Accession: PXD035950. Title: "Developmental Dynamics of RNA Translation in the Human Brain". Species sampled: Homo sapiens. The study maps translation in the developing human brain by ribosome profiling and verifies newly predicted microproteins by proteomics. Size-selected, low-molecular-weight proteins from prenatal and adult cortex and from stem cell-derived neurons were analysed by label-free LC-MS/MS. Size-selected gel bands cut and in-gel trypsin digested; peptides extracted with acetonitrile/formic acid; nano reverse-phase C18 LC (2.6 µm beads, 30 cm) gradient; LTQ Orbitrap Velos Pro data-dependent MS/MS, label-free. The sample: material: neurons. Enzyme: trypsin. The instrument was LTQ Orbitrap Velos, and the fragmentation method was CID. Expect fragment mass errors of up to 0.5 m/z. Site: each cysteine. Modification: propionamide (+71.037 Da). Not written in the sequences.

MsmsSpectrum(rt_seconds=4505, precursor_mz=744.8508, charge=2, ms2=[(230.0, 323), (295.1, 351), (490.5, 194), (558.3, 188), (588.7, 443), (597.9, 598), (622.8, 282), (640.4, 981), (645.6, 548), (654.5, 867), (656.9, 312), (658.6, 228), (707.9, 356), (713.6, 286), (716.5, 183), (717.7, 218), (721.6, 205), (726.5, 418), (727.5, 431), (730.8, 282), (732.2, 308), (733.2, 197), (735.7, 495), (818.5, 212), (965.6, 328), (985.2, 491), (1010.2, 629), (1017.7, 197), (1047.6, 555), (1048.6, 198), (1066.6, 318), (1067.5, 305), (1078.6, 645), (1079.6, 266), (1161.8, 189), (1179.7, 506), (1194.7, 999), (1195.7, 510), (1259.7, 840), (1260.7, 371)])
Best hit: TKPSDEEM[Oxidation]LFIY
P(correct): 0.55
Next best: none
Measured neutral mass: 1487.687 Da
Fragment matches: 230.0 -> b2 | 295.1 -> y2 | 597.9 -> b10^2+ | 640.4 -> b6-H2O | 654.5 -> b11^2+ | 658.6 -> b6 | 735.7 -> precursor-H2O^2+ | 1047.6 -> b9 | 1048.6 -> b9 iso1 | 1194.7 -> b10 | 1195.7 -> b10 iso1 | 1259.7 -> y10 | 1260.7 -> y10 iso1